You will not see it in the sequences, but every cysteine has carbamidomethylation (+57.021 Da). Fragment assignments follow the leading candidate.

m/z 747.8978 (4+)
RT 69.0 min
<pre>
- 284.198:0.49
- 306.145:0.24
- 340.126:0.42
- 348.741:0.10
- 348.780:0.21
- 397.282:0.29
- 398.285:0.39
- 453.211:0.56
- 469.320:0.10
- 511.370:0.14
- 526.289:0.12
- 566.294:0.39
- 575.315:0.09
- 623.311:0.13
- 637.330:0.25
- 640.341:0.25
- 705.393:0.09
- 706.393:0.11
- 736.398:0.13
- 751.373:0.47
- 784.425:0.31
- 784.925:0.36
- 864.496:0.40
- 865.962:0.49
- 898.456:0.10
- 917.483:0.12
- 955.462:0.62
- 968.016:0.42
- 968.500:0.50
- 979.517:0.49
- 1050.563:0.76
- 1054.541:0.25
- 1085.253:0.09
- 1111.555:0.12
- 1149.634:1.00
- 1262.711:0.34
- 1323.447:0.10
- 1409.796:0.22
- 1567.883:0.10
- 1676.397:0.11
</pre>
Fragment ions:
  284.198 int(LIG)
  306.145 int(SAF)
  340.126 b3+
  453.211 b4+
  566.294 b5+
  575.315 y10++
  623.311 b6+
  637.330 y5+
  705.393 y12++
  736.398 y6+
  751.373 b7+
  784.425 y14++
  784.925 y14++ M+1
  864.496 y7+
  865.962 y15++
  898.456 b8+
  955.462 b9+
  968.016 y17++
  979.517 y8+
  1050.563 y9+
  1054.541 b10+
  1111.555 b11+
  1149.634 y10+
  1262.711 y11+
  1409.796 y12+
What it could be:
- DSHLIGQFGVGFYSAFIVADKVEVFSR [90%]
Calculated monoisotopic mass: 2987.5181 Da; Precursor mass error: +14.7 ppm; Explained intensity: 77%; Bond coverage: 19 of 26

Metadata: Protease for the digest: trypsin. Data acquired on Q Exactive.